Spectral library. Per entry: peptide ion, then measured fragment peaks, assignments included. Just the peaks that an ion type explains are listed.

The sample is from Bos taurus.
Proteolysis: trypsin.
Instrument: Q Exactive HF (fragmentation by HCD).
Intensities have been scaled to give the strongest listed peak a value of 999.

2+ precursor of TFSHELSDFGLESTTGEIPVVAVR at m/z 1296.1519
```
640.414 : 999 y6
602.257 : 525 b5
715.345 : 366 b6
1527.864 : 337 y15
917.396 : 335 b8
175.119 : 327 y1
345.224 : 298 y3
1876.983 : 272 y18
1674.898 : 265 y16
1990.034 : 233 y19
1228.676 : 223 y12
1951.866 : 222 b18
473.211 : 193 b4
753.494 : 193 y7
1357.715 : 193 y13
1064.465 : 177 b9
1363.597 : 164 b12
444.293 : 156 y4
1789.936 : 154 y17
939.562 : 153 y9
1234.568 : 140 b11
1040.605 : 133 y10
1121.484 : 129 b10
802.368 : 107 b7
784.368 : 106 b7-H2O
455.201 : 93 b4-H2O
697.326 : 92 b6-H2O
1036.467 : 87 a9
2247.064 : 81 b21
1141.650 : 76 y11
899.392 : 67 b8-H2O
574.262 : 64 a5
```
Conf.: 99%

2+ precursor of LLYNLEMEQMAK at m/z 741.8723
```
487.253 : 999 b4-NH3
199.181 : 954 a2
227.175 : 647 b2
1256.553 : 392 y10
866.373 : 378 y7
1093.491 : 300 y9
147.113 : 286 y1
979.460 : 239 y8
737.340 : 215 y6
728.398 : 166 b6-H2O
349.192 : 154 y3
391.199 : 132 LYN internal
```
Conf.: 99%

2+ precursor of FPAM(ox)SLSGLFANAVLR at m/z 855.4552
```
1047.592 : 999 y10
960.557 : 568 y9
1247.708 : 481 y12
217.134 : 442 a2
173.128 : 423 SL-CO internal
245.128 : 416 b2
790.464 : 411 y7
201.123 : 402 SL internal
175.119 : 376 y1
1160.673 : 344 y11
316.132 : 269 PAM(ox) internal
1465.775 : 260 y14
316.167 : 253 b3
823.455 : 231 precursor-CH4SO^2+
463.204 : 200 b4
643.389 : 178 y6
1330.737 : 175 y13-CH4SO
399.204 : 154 b4-CH4SO
1394.757 : 146 y13
185.166 : 146 VL-CO internal
288.202 : 146 y2
171.113 : 142 GL internal
1401.784 : 138 y14-CH4SO
846.944 : 136 precursor-NH3^2+
169.098 : 136 PA internal
572.350 : 133 y5
903.532 : 112 y8
846.437 : 111 precursor-H2O^2+
781.926 : 105 y15^2+
387.271 : 99 y3
213.160 : 97 VL internal
```
Conf.: 99%

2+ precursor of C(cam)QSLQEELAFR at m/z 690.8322
```
1092.559 : 999 y9
892.437 : 604 y7
289.098 : 583 b2
322.184 : 542 y2
764.395 : 527 y6
635.342 : 522 y5
```
Conf.: 99%